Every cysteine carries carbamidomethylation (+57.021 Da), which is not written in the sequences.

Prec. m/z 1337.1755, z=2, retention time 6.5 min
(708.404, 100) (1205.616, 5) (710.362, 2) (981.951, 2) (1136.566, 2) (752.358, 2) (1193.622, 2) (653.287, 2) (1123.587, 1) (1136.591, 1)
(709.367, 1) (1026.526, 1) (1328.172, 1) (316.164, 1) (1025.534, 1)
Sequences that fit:
* [+26.0157]-DGASAPQVTLSTPSAAPAPSPAPAQETK (0.30)
* other (0.70)
Neutral mass: 2672.336 Da
Interpreted peaks:
1025.534: y10
1193.622: y12
1123.587: y23++
653.287: b7
752.358: b8
1136.566: b12-H2O
1328.172: parent-H2O++

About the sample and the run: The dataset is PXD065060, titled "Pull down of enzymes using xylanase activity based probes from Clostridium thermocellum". The sample was obtained from Acetivibrio thermocellus DSM 2360. Recorded for this sample: strain: DSM 2360; material: secretome; medium: MTC medium with cellobiose. The enzyme used for digestion was trypsin. Spectra from timsTOF HT.